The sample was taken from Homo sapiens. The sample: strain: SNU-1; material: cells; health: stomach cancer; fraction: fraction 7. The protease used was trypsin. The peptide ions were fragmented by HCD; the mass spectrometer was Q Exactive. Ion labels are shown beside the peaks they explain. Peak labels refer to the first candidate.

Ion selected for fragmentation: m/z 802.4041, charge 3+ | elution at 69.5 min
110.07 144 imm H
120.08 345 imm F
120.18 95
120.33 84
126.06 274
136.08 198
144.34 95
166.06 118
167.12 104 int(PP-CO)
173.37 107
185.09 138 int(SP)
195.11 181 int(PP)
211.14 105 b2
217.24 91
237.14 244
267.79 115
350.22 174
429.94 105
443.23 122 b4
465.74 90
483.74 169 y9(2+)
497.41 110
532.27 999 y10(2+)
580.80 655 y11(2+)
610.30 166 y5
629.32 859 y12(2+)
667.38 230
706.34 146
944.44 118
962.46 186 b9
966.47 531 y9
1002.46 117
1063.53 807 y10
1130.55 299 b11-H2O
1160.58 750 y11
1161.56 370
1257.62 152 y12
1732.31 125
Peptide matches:
1. IPMTPTSSFVSPPPPTASPHSNR [90%]
Modified residues: none
Calculated mass: 2404.1845 Da
Backbone bonds with an ion: 8 of 22
Source protein: Interferon regulatory factor 2-binding protein 2 (IRF2BP2, Q7Z5L9)
Protein positions: 389-411
Precursor neutral mass: 2404.190 Da